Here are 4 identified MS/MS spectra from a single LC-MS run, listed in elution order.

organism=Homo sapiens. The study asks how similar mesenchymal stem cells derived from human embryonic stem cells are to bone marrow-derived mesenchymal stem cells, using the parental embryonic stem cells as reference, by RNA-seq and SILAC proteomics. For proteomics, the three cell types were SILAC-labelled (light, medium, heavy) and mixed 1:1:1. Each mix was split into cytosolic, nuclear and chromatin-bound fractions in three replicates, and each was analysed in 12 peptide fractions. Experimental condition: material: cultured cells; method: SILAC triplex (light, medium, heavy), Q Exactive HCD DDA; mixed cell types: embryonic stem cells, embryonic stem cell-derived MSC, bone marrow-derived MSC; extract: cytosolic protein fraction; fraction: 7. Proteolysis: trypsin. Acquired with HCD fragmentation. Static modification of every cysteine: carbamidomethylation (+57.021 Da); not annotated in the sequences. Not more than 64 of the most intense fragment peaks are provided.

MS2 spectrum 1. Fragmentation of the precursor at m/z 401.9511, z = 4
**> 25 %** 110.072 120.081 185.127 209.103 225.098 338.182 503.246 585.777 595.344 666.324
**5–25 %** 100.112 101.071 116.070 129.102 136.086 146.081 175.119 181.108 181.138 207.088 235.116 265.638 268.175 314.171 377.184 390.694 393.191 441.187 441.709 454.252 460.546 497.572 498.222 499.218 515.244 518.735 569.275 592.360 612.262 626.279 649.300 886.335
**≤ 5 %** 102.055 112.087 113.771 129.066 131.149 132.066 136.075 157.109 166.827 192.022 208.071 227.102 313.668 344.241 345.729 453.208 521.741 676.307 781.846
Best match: PKRPEDESGRDYR (0.99)
Ion assignments:
imm(E): 102.06
imm(R-NH3): 112.09
imm(Y): 136.08
y1-H2O: 157.11
y1: 175.12
y2: 338.18
y6^2+: 377.18
y7^2+: 441.71
y3: 453.21
y11^3+: 460.55
y8^2+: 499.22
y12^3+: 503.25
y10^2+: 612.26
y5-NH3: 649.30
y5: 666.32

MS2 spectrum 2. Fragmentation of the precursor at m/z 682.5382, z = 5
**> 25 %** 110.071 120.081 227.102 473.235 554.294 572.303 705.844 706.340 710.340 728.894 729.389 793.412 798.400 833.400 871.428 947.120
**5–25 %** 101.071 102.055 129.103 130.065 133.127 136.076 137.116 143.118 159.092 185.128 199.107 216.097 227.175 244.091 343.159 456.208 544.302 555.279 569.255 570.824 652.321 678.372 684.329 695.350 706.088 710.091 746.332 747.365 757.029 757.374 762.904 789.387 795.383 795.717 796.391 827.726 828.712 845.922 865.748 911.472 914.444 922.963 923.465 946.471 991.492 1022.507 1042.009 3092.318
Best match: KTDQVPEINDWTHCVETSQSQSHTLAIRK (0.99)
Ion assignments:
imm(Q): 101.07
imm(E): 102.06
imm(H): 110.07
y1-H2O: 129.10
imm(W): 159.09
LA internal: 185.13
PE-CO internal: 199.11
SQ internal: 216.10
PE internal: 227.10
DQ internal: 244.09
DQV internal: 343.16
b4-NH3: 456.21
b4: 473.24
b5-H2O: 554.29
b5-NH3: 555.28
PEIND internal: 569.26
y10^2+: 570.82
b5: 572.30
b6-NH3: 652.32
y12^2+: 678.37
y13^2+: 728.89
y13^2+ 13C: 729.39
y19^3+: 757.03
y14^2+: 793.41
y20^3+: 795.38
y20^3+ 13C: 795.72
b7: 798.40
b21^3+: 828.71
y21^3+: 833.40
b8: 911.47
y16-NH3^2+: 914.44
y16^2+: 922.96
y16^2+ 13C: 923.47
y24^3+: 946.47
y17^2+: 991.49
y18^2+: 1042.01

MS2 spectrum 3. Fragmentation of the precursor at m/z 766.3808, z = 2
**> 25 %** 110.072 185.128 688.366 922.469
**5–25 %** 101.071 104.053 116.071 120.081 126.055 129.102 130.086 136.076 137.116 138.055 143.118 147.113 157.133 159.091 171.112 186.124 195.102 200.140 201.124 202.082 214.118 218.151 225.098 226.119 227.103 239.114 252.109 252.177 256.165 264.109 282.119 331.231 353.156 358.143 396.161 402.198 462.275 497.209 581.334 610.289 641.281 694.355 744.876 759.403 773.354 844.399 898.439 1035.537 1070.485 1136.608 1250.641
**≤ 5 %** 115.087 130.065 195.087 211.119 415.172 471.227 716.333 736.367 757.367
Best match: [Carbamyl]-THNTLYAPEMLAK (0.99)
Ion assignments:
imm(M): 104.05
imm(H): 110.07
y1-H2O: 129.10
y1-NH3: 130.09
imm(Y): 136.08
y1: 147.11
LA-CO internal: 157.13
LA internal: 185.13
y2-H2O: 200.14
y2-NH3: 201.12
y2: 218.15
PE internal: 227.10
HN internal: 252.11
b2-H2O: 264.11
b2: 282.12
y3: 331.23
HNT internal: 353.16
PEM internal: 358.14
b3: 396.16
y4: 462.28
b8^2+: 471.23
b4: 497.21
b5: 610.29
y6: 688.37
y12^2+: 694.36
precursor-H2O^2+: 757.37
y7: 759.40
b6: 773.35
b7: 844.40
y8: 922.47
y9: 1035.54
b9: 1070.49
y10: 1136.61
y11: 1250.64

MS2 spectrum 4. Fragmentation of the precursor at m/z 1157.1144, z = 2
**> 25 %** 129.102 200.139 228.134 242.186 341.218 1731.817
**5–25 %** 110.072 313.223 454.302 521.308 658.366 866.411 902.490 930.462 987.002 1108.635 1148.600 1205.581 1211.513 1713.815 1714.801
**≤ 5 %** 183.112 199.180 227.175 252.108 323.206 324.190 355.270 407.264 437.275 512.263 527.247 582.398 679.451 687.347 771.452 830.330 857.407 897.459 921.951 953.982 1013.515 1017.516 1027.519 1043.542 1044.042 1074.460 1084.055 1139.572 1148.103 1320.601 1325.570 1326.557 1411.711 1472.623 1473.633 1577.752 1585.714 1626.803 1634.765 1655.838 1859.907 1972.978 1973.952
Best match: NLILKPGGSLDGMDMLHNFLK (0.99)
Ion assignments:
imm(H): 110.07
y1-H2O: 129.10
LI-CO internal: 199.18
a2: 200.14
LI internal: 227.18
b2: 228.13
y2-H2O: 242.19
HN internal: 252.11
a3: 313.22
b3-H2O: 323.21
b3-NH3: 324.19
b3: 341.22
ILK internal: 355.27
y3: 407.26
b4-NH3: 437.28
b4: 454.30
LHNF internal: 512.26
y4: 521.31
PGGSLD internal: 527.25
b5: 582.40
y5: 658.37
b6: 679.45
y6: 771.45
y16-H2O^2+: 857.41
y16^2+: 866.41
y7: 902.49
y17-NH3^2+: 921.95
y17^2+: 930.46
b18^2+: 953.98
y18^2+: 987.00
y8: 1017.52
b19^2+: 1027.52
y19^2+: 1043.54
y19^2+ 13C: 1044.04
b20^2+: 1084.06
b11: 1108.64
precursor-H2O^2+: 1148.10
precursor-NH3^2+: 1148.60
y10: 1205.58
y11: 1320.60
b14: 1411.71
y14: 1577.75
y15: 1634.77
b16: 1655.84
y16-H2O: 1713.82
y16-NH3: 1714.80
y16: 1731.82
y17: 1859.91
y18: 1972.98